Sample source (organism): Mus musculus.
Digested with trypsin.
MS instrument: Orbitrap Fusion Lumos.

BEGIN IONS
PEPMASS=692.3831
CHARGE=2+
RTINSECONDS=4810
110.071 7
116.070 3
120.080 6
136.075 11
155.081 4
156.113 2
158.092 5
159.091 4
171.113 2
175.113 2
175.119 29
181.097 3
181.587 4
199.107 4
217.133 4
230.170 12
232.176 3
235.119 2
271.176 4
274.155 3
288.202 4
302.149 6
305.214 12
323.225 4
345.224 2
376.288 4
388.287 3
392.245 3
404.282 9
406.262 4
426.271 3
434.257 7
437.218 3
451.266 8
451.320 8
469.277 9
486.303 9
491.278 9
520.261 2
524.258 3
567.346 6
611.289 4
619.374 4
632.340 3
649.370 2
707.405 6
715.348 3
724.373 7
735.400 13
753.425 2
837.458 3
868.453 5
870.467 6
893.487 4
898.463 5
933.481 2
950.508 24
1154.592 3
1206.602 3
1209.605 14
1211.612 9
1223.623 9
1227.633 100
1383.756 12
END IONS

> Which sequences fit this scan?
#1 (tmtpro)-EGPFYPTLR - very high, 99%

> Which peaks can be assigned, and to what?
mz,ion
175.119,y1 +R
288.202,y2 +L
486.303,y4 +PT
649.370,y5 +Y
893.487,y7 +PF
950.508,y8 +G
434.257,b1 +(tmtpro)-E
491.278,b2 +G
735.400,b4 +PF
898.463,b5 +Y
158.092,y1-NH3
271.176,y2-NH3
469.277,y4-NH3
632.340,y5-NH3
933.481,y8-NH3
406.262,a1
707.405,a4
870.467,a5
1383.756,parent
302.149,GPF internal
120.080,immonium F
136.075,immonium Y
305.214,tag ion

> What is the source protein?
Malignant T-cell-amplified sequence 1 (Mcts1, Q9DB27), residues 75 to 83.

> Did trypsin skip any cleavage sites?
The peptide contains none.

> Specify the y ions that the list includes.
y1, y2, y4, y5, y7 and y8.

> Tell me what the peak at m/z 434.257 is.
The ion at m/z 434.257 is b1, corresponding to the first residue (E), charge 1+.